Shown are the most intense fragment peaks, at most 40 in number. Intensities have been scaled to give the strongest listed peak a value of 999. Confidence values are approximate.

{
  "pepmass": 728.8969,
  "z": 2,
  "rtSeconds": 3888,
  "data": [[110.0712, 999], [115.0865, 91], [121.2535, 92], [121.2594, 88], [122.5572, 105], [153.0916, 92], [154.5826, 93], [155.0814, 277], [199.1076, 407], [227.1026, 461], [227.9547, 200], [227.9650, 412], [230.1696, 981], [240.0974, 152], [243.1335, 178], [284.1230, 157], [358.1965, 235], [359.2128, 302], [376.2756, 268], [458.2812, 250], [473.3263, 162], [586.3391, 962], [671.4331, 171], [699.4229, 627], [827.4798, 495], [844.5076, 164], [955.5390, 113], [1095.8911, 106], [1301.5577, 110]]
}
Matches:
  (tmt)-EVQLQQSGPEL - high
Modifications: a TMT 6/10/11-plex tag on the N-terminus; Formula: C60[13C]4H106N15[15N]O22; Calculated monoisotopic mass: 1455.7772 Da; Precursor mass error: +1.4 ppm; Bonds covered: 7 of 10; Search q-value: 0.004
Ions assigned: [(358.1965, "y3"), (359.2128, "b1"), (458.2812, "b2"), (586.3391, "b3"), (699.4229, "b4"), (827.4798, "b5"), (955.5390, "b6"), (243.1335, "y2-H2O"), (284.1230, "internal GPE"), (230.1696, "intact tag")]

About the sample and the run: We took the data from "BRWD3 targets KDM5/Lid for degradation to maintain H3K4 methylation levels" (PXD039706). The analysed material came from Drosophila melanogaster. Proteins were proteolysed with trypsin. Instrument = Orbitrap Fusion; fragmentation = HCD.